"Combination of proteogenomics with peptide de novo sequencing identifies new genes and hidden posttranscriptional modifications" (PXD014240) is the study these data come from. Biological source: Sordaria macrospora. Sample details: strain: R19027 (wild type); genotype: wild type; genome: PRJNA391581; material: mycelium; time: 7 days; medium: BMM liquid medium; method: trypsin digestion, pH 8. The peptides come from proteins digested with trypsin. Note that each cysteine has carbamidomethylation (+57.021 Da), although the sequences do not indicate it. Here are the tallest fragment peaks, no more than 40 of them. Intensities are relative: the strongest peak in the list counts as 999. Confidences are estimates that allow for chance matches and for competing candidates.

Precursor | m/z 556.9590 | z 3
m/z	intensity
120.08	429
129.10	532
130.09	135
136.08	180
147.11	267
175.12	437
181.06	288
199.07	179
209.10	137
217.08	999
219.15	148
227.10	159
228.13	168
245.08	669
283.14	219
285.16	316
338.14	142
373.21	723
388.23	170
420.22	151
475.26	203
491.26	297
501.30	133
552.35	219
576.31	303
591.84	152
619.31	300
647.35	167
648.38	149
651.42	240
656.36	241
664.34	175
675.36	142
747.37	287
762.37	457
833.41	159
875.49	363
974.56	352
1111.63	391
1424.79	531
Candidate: DEIEAHVNLFKPEK (high)
Mods: none | Formula: C75H117N19O24 | Protein's organism: Sordaria macrospora
Explained peaks: 147.11 = y1 | 373.21 = y3 | 501.30 = y4 | 875.49 = y7 | 974.56 = y8 | 1111.63 = y9 | 591.84 = y10++ | 656.36 = y11++ | 1424.79 = y12 | 245.08 = b2 | 129.10 = y1-H2O | 130.09 = y1-NH3 | 647.35 = y11-H2O++ | 217.08 = a2 | 209.10 = internal AH | 227.10 = internal PE | 228.13 = internal NL | 338.14 = internal EAH | 120.08 = immonium F
Probable co-eluting peptide: KGGPVIVLAAGETSGVGR (3+, m/z 556.65): 175.12 = y1 | 388.23 = y4 | 475.26 = y5 | 552.35 = b6 | 576.31 = y6 | 651.42 = b7 | 762.37 = y8 | 833.41 = y9